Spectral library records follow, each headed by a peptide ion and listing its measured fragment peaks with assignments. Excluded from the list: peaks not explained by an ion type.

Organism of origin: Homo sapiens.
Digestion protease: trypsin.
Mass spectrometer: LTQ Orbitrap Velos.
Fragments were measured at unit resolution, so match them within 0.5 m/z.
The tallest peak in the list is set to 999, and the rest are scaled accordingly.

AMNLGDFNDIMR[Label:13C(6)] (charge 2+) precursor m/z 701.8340
312.2 = 62 <y_2>
317.1 = 174 <b_3>
402.2 = 93 <a_4>
425.3 = 61 <y_3>
430.2 = 128 <b_4>
487.2 = 46 <b_5>
540.3 = 71 <y_4>
600.9 = 463 <y_10++>
654.3 = 172 <y_5>
692.7 = 308 <parent-H2O++>
801.4 = 348 <y_6>
899.4 = 64 <y_7-NH3>
916.4 = 231 <y_7>
973.4 = 999 <y_8>
974.4 = 88 <y_8 isotope>
1074.4 = 44 <b_10-NH3>
1086.5 = 213 <y_9>
1091.5 = 43 <b_10>
1200.6 = 92 <y_10>
P(correct): 99%

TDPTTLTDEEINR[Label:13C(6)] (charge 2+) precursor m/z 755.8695
295.1 = 21 <y_2>
629.4 = 174 <b_6>
638.8 = 227 <y_11-H2O++>
647.8 = 999 <y_11++>
781.3 = 75 <y_6>
882.3 = 237 <y_7>
974.4 = 17 <b_9>
995.4 = 105 <y_8>
1096.4 = 62 <y_9>
1216.5 = 24 <b_11>
1294.5 = 32 <y_11>
P(correct): 99%

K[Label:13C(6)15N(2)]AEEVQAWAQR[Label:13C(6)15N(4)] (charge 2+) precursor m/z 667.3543
313.1 = 53 <y_2>
319.1 = 99 <b_3-H2O>
337.1 = 56 <b_3>
384.2 = 222 <y_3>
448.2 = 113 <b_4-H2O>
466.2 = 79 <b_4>
547.3 = 113 <b_5-H2O>
553.2 = 134 <y_4-NH3>
565.2 = 219 <b_5>
570.2 = 390 <y_4>
571.2 = 112 <y_4 isotope>
641.3 = 547 <y_5>
642.3 = 157 <y_5 isotope>
658.1 = 999 <parent-H2O++>
746.3 = 57 <b_7-H2O>
752.3 = 56 <y_6-NH3>
764.3 = 127 <b_7>
765.3 = 60 <b_7 isotope>
769.3 = 662 <y_6>
770.3 = 288 <y_6 isotope>
868.3 = 430 <y_7>
869.4 = 202 <y_7 isotope>
922.4 = 56 <a_8>
932.3 = 65 <b_8-H2O>
950.3 = 130 <b_8>
951.3 = 76 <b_8 isotope>
997.4 = 280 <y_8>
998.4 = 163 <y_8 isotope>
1021.4 = 57 <b_9>
1126.4 = 326 <y_9>
1127.4 = 218 <y_9 isotope>
1149.4 = 61 <b_10>
1150.4 = 43 <b_10 isotope>
1197.4 = 413 <y_10>
1198.4 = 292 <y_10 isotope>
P(correct): 99%

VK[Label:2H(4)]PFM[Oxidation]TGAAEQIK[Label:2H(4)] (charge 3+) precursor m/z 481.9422
232.2 = 165 <b_2>
332.2 = 22 <y_6++>
360.8 = 23 <y_7++>
362.9 = 45 <b_6++>
391.3 = 60 <b_7++>
417.8 = 202 <b_8-H2O++>
453.2 = 80 <b_9-H2O++>
462.3 = 57 <b_9++>
521.3 = 91 <y_4>
522.4 = 24 <y_4 isotope>
592.3 = 229 <y_5>
593.4 = 44 <y_5 isotope>
597.9 = 999 <y_11-H2O++>
606.9 = 826 <y_11++>
663.5 = 151 <y_6>
664.4 = 57 <y_6 isotope>
673.0 = 47 <y_12++>
702.4 = 26 <y_7-H2O>
720.4 = 81 <y_7>
721.4 = 24 <y_7 isotope>
724.4 = 15 <b_6>
781.5 = 12 <b_7>
821.4 = 44 <y_8>
822.5 = 15 <y_8 isotope>
852.5 = 24 <b_8>
P(correct): 98%